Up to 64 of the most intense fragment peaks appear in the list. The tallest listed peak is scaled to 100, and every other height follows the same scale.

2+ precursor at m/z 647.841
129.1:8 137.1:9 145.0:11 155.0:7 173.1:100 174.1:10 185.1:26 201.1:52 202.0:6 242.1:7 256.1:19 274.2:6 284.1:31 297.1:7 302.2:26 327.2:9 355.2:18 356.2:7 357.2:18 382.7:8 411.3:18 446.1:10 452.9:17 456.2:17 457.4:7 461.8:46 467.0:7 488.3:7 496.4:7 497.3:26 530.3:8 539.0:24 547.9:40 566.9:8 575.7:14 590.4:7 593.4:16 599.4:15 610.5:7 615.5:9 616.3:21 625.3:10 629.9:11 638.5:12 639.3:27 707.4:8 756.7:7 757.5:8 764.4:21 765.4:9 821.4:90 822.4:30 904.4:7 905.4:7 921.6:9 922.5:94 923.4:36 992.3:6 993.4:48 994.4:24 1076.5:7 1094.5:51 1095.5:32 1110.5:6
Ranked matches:
1. SLTATGGNHVTAR[+10.0083], probability 99%
Modifications: a heavy SILAC label on R13
Calculated monoisotopic mass: 1293.6665 Da
Matched intensity: 75%
From protein: Filamin-C (FLNC, Q14315)
Protein positions: 1279-1291
Neutral mass: 1293.667 Da
Order taken from the database: S1-L2, H9-V10
Identified fragments: a2 (173.1) | y1 (185.1) | b2 (201.1) | y2 (256.1) | a3 (274.2) | b3-H2O (284.1) | b3 (302.2) | b4-H2O (355.2) | y3 (357.2) | y7++ (382.7) | y8++ or b9-H2O++ (411.3) | y9-H2O++ (452.9) | y4 or b5-H2O (456.2) | y9++ (461.8) | y10-H2O++ (488.3) | y10++ (497.3) | y11++ (547.9) | y5 (593.4) | y6 (707.4) | y7 (764.4) | y7 iso1 (765.4) | y8 (821.4) | y8 iso1 (822.4) | y9-H2O (904.4) | y9 (922.5) | y9 iso1 (923.4) | y10 (993.4) | y10 iso1 (994.4) | y11-H2O (1076.5) | y11 (1094.5) | y11 iso1 (1095.5) | b12 (1110.5)

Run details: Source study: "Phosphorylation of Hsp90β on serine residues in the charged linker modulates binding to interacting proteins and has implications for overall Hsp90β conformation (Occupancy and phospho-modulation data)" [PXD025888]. The sample originates from Homo sapiens. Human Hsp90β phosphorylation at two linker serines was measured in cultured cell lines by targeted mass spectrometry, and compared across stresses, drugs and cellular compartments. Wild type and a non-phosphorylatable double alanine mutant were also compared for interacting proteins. Measurements were performed with Orbitrap Fusion as the instrument. The fragment scans are low resolution (about ±0.5 m/z).